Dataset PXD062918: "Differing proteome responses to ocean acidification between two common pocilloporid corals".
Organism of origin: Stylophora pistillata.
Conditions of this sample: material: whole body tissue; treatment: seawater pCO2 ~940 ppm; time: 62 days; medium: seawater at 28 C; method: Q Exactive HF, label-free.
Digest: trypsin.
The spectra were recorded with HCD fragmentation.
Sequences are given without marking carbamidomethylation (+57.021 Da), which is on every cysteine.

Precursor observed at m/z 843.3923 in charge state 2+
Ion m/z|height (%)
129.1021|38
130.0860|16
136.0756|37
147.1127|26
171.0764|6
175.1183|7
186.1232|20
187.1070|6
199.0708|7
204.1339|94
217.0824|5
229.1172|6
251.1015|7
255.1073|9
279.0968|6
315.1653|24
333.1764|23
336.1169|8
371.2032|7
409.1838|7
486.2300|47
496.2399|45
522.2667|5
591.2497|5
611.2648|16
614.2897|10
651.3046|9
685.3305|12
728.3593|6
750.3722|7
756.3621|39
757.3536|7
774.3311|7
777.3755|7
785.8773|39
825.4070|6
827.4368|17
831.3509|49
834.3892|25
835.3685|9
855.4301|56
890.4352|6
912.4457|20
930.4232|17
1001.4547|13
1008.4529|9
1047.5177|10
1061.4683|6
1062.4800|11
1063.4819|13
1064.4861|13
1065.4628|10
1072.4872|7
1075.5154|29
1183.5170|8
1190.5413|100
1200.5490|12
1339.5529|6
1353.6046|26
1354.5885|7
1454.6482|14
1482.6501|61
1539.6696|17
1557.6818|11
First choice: DRVDQAAVGYDYEGK
Probability correct: 99%
Mods: none | Precursor mass error: +0.5 ppm | Explained intensity: 84% | Cleavages seen: 13 of 14 | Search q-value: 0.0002 | Protein: Src substrate protein p85 (CTTN1, A0A2B4SRY8) | Protein's organism: Stylophora pistillata | Precursor neutral mass: 1684.770 Da | Order not fixed by the main ion series: R2-V3
Identified fragments: 129.1021 -> y1-H2O, 130.0860 -> y1-NH3, 136.0756 -> imm Y, 147.1127 -> y1, 186.1232 -> y2-H2O, 187.1070 -> y2-NH3, 204.1339 -> y2, 251.1015 -> YD-CO internal, 255.1073 -> b2-NH3, 279.0968 -> YD internal, 315.1653 -> y3-H2O, 333.1764 -> y3, 336.1169 -> GYD internal, 371.2032 -> b3, 486.2300 -> b4, 496.2399 -> y4, 611.2648 -> y5, 614.2897 -> b5, 685.3305 -> b6, 756.3621 -> b7, 774.3311 -> y6, 785.8773 -> y14^2, 827.4368 -> a8, 831.3509 -> y7, 834.3892 -> precursor-H2O^2, 855.4301 -> b8, 912.4457 -> b9, 930.4232 -> y8, 1001.4547 -> y9, 1047.5177 -> a10, 1072.4872 -> y10, 1075.5154 -> b10, 1183.5170 -> y11-NH3, 1190.5413 -> b11, 1200.5490 -> y11, 1353.6046 -> b12, 1454.6482 -> a13, 1482.6501 -> b13, 1539.6696 -> b14